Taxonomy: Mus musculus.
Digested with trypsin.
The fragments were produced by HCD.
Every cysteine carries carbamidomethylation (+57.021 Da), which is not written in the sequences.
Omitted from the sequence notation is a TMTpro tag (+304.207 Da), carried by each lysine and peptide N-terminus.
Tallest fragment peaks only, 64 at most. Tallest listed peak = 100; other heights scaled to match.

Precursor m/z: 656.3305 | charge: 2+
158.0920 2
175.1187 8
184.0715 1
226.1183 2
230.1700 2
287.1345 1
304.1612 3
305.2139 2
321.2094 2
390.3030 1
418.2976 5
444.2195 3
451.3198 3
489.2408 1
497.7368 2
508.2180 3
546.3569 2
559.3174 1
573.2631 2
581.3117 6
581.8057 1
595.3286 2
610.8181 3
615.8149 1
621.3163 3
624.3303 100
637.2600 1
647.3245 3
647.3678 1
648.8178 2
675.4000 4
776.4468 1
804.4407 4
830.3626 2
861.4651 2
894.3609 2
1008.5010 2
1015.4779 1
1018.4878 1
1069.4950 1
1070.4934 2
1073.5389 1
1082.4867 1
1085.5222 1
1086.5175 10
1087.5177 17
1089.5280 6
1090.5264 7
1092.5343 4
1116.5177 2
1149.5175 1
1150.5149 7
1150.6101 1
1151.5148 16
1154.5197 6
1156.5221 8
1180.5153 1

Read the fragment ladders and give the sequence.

The 2+ precursor at m/z 656.3305 corresponds to a neutral mass of 1310.646 Da.

With water plus a proton (19.018) as the starting point, the y ladder from the C-terminus reads:
y1 175.1187: +156.1009 = R
y2 304.1612: +129.0425 = E
y4 508.2180: +204.0568 = a gap that could be G + M(+15.99)
y5 637.2600: +129.0420 = E
y7 894.3609: +257.1009 = a gap that could be A + W, or C(+57.02) + P, or E + Q
Step from the final y ion to the whole peptide (MH+): 417.29 = L/I with the terminal +304.21

b ions, from the N-terminus, starting at a proton (1.007):
b1 418.2976: +417.2903 = L/I with the terminal +304.21
b2 546.3569: +128.0593 = Q
b3 675.4000: +129.0431 = E
b4 804.4407: +129.0407 = E
b5 861.4651: +57.0244 = G
b6 1008.5010: +147.0359 = M(+15.99)
Delta (MH+ - H2O - last b): 285.14 = a gap that could be E + R, or V + W

Peptide matched to the spectrum: LQEEGM[+15.9949]ER, computed mass 1310.646 Da. The masses do not tell L from I, so that choice is not read from the ladders.

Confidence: 99%
Peak annotations:
- 175.1187: y1
- 304.1612: y2
- 508.2180: y4
- 637.2600: y5
- 894.3609: y7
- 418.2976: b1
- 546.3569: b2
- 675.4000: b3
- 804.4407: b4
- 861.4651: b5
- 1008.5010: b6
- 158.0920: y1-17
- 287.1345: y2-17
- 444.2195: y4-64
- 573.2631: y5-64
- 830.3626: y7-64
- 1073.5389: b7-64
- 390.3030: a1
- 776.4468: a4
- 624.3303: p-64^2+
- 647.3245: p-18^2+
- 305.2139: whole tag